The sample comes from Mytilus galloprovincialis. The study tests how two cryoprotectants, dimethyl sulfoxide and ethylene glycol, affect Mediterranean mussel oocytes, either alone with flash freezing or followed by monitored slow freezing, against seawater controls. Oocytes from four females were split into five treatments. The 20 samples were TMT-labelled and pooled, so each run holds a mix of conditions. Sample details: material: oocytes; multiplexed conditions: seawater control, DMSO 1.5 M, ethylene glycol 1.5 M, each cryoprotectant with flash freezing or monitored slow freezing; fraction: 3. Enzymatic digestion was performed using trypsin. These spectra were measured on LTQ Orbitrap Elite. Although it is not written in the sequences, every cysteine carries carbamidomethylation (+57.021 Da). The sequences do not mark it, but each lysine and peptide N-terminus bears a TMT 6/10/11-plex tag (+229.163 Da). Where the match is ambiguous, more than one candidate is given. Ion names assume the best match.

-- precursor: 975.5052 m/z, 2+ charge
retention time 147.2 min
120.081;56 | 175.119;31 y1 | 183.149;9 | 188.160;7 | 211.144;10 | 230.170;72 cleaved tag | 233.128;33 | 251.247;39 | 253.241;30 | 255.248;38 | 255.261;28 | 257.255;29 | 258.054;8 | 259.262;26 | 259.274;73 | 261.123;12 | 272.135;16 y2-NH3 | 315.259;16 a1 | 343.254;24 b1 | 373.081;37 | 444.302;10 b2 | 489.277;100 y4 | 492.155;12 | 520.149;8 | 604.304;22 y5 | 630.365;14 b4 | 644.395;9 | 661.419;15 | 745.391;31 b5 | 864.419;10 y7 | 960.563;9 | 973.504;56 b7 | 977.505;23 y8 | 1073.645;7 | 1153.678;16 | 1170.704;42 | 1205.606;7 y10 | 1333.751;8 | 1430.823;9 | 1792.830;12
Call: LTADDLDLPYN[Deamidated]SLNR (high)
Molecular formula: C82[13C]4H137N20[15N]O30
Precursor mass error: +0.7 ppm
Protein: Uncharacterized protein (MGAL_10B050746, A0A8B6G4M7)
Protein positions: 120-134
Measured neutral mass: 1948.996 Da